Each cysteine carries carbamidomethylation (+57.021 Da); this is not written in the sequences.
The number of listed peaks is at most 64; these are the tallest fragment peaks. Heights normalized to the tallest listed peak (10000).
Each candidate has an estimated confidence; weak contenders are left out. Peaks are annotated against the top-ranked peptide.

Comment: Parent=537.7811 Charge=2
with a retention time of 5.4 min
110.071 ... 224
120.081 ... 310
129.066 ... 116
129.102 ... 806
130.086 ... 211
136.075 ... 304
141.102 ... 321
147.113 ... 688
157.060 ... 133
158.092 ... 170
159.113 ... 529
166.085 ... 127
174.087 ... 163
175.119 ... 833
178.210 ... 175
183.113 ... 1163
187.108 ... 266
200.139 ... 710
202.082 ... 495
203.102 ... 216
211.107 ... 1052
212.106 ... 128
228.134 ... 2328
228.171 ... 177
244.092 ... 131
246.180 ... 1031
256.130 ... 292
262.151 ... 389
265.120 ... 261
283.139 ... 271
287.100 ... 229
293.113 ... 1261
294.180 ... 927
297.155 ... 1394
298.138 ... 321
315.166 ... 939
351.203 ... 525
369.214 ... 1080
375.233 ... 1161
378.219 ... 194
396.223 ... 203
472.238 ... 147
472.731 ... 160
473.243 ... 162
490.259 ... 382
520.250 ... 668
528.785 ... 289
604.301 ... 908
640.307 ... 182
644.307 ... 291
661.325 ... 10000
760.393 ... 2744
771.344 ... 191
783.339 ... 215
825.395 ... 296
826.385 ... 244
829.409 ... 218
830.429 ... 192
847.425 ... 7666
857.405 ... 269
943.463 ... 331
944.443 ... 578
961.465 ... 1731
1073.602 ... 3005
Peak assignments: 661.325 (y_6); 847.425 (y_8); 760.393 (y_7); 228.134 (b_2); 961.465 (y_9); 297.155 (b_3-H2O); 375.233 (y_3); 211.107 (b_2-NH3); 315.166 (b_3); 604.301 (y_5); 175.119 (y_1); 200.139 (a_2); 944.443 (y_9-NH3); 159.113 (int(SV-CO)); 202.082 (int(NS)); 262.151 (y_2); 490.259 (y_4); 943.463 (y_9-H2O); 298.138 (b_3-NH3); 187.108 (int(SV)); 287.100 (int(GND)); 829.409 (y_8-H2O); 396.223 (b_4-H2O); 158.092 (y_1-NH3); 174.087 (int(NS-CO)); 472.238 (y_9-H2O++)
Putative peptide: LNSVGNDLSR 0.99
Modifications: none; Share of listed intensity explained: 68%; Stretches of unproven order: none

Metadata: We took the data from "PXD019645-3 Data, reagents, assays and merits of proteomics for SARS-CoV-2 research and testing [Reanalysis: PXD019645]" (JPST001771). The sample: material: cells. Digestion protease: trypsin. The mass spectrometer was Orbitrap Fusion Lumos.